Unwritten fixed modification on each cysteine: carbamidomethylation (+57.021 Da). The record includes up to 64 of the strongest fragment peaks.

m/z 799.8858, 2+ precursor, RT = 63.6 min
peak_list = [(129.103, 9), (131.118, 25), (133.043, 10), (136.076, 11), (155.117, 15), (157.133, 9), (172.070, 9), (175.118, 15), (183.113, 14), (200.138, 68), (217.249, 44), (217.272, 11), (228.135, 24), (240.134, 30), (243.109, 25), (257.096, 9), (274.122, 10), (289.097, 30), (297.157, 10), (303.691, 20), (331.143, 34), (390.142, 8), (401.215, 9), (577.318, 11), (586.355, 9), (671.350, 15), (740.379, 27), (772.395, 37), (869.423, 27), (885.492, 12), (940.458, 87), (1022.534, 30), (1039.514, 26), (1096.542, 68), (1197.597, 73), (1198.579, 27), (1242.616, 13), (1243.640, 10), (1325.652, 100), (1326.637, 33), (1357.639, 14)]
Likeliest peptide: ICGATGVAEYSMIAR (prob. 0.99)
Modified residues: only the fixed ones
Chemical formula: C67H111N19O22S2
Share of listed intensity explained: 50%
Organism: Streptococcus mutans
Precursor neutral mass: 1597.757 Da
Stretches of unproven order: I1-C2, S11-A14
Fragment matches:
- 175.118: y1 +R
- 577.318: y5
- 740.379: y6 +Y
- 869.423: y7 +E
- 940.458: y8 +A
- 1039.514: y9 +V
- 1096.542: y10 +G
- 1197.597: y11 +T
- 1325.652: y13 +GA
- 274.122: b2 +IC
- 331.143: b3 +G
- 289.097: internal-CGA
- 390.142: internal-CGAT
- 133.043: immonium C(cam)
- 136.076: immonium Y
Probable second peptide in the scan: NIGNAVVGANEDGYHLTGVNPER, charge 3, m/z 799.39; its peaks: b2 228.135, y3 401.215, y6 671.350, y7 772.395, y9 1022.534, y11 1242.616

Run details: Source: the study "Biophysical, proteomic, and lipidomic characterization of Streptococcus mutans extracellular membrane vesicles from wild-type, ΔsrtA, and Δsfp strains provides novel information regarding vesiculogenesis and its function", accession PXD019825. organism=Streptococcus mutans serotype C. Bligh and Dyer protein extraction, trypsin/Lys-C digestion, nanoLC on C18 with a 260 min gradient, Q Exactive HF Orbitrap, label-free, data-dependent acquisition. Sample conditions: material: cytoplasmic membrane; medium: Terleckyj defined medium; genotype: wild type. Digested with trypsin. The mass spectrometer used for acquisition was Q Exactive HF.